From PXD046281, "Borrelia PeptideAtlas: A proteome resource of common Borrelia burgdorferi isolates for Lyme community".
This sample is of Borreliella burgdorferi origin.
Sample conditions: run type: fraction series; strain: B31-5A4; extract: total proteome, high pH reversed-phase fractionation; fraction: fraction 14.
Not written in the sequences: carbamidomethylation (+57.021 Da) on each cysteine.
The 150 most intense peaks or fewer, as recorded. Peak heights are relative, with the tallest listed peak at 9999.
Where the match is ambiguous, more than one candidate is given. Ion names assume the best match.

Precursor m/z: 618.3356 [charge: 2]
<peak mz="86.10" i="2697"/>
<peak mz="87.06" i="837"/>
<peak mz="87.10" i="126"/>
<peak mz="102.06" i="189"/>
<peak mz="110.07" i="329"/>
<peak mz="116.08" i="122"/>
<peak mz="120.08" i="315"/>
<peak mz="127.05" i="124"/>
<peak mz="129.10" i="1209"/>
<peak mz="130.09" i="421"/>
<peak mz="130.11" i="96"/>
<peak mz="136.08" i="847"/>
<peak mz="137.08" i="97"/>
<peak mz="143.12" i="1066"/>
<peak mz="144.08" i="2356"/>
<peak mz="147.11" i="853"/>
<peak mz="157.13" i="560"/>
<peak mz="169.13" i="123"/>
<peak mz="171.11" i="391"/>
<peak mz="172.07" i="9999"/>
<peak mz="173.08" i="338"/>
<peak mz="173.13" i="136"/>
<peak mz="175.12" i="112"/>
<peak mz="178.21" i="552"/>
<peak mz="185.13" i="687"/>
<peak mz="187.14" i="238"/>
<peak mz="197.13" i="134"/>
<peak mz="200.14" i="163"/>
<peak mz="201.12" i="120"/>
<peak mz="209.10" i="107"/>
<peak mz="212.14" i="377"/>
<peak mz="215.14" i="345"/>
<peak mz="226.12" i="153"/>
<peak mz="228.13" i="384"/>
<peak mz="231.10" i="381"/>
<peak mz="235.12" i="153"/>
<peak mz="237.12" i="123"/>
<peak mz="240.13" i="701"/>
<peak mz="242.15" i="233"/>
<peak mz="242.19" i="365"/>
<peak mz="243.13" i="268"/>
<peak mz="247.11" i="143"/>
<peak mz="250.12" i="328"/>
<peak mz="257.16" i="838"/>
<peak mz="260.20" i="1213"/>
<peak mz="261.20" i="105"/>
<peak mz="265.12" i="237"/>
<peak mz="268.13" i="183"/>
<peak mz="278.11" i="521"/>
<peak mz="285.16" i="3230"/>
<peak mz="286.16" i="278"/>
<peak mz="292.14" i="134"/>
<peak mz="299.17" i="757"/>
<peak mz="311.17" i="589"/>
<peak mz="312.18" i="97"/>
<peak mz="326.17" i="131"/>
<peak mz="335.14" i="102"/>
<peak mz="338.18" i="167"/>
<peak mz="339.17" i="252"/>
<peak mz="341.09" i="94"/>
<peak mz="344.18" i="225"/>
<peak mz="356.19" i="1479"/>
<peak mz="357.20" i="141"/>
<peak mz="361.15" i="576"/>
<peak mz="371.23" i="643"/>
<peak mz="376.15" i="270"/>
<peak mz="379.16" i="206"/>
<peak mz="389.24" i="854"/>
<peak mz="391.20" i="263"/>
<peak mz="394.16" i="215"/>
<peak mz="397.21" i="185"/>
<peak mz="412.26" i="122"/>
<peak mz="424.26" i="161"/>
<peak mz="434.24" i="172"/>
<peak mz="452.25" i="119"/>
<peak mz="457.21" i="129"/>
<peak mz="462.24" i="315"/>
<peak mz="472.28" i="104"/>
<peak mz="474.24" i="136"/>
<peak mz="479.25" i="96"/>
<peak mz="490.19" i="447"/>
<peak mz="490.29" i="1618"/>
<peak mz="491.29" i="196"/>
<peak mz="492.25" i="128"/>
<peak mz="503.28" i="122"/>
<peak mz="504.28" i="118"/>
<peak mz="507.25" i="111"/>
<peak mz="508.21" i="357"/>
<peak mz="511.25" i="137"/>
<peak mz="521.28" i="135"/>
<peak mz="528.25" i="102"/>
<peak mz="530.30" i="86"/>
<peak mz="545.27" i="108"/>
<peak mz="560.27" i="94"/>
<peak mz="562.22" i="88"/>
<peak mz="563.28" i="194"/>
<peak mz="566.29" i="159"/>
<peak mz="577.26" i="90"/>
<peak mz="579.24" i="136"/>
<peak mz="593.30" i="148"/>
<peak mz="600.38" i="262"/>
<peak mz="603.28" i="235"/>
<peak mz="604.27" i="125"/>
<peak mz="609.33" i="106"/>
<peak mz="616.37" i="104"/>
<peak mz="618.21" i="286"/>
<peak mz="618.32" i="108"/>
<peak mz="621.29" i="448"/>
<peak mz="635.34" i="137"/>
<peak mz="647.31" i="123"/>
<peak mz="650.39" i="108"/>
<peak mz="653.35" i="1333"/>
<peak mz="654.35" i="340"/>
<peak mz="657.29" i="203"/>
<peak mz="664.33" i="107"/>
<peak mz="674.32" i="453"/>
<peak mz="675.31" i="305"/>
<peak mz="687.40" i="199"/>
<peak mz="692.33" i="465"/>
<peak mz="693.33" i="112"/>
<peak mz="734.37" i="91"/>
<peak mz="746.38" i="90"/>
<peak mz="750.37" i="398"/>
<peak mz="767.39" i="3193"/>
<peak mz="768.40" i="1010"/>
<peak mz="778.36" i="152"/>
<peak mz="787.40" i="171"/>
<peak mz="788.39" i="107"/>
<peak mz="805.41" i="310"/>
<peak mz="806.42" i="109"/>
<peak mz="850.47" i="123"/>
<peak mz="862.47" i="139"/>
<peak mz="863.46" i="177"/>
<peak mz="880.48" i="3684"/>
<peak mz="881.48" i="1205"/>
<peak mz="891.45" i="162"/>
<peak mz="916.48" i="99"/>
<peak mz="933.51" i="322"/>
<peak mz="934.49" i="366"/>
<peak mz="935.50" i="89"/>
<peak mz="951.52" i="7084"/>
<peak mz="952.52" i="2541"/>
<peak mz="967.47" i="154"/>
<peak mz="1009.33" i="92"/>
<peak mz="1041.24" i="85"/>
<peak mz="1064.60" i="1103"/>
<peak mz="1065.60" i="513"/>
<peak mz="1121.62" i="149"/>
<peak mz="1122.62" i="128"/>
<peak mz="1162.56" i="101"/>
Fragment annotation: nothing assigned
Proposed sequence: not identified
Observed mass: 1234.657 Da